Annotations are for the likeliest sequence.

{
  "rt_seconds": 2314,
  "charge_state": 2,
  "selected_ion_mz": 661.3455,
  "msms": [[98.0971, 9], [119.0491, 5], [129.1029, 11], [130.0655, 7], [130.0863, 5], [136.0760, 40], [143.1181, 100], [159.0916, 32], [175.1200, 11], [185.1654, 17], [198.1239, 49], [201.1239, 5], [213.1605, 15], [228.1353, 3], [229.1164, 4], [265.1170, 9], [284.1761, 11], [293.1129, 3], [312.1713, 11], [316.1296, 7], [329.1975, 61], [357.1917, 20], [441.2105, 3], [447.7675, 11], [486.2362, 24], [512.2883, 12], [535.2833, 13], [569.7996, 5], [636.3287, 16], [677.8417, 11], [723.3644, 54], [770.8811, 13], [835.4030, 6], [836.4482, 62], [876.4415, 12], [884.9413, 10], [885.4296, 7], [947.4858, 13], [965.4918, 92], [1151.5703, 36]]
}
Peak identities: 175.1200 [y1 +R]; 535.2833 [y5]; 636.3287 [y6 +T]; 723.3644 [y7 +S]; 836.4482 [y8 +L]; 965.4918 [y9 +E]; 1151.5703 [y10 +W]; 357.1917 [b2 +[+57.0215]-LW]; 486.2362 [b3 +E]; 947.4858 [y9-18]; 143.1181 [a1]; 329.1975 [a2]; 201.1239 [LS internal]; 316.1296 [WE internal]; 159.0916 [W immonium]
Likeliest peptide: [+57.0215]-LWELSTGTTTR
Probability correct: 80%
Also possible: anything else - 20%
Neutral mass: 1320.676 Da

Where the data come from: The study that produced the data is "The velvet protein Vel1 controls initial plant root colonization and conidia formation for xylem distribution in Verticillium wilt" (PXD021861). The sample derives from Verticillium dahliae JR2. Recorded for this sample: strain: JR2; material: vegetative mycelium; medium: potato dextrose medium; time: 72 h growth; extract: GFP-Trap affinity pull-down eluate. The digestion used trypsin. The instrument was Q Exactive HF, and the fragmentation method was HCD.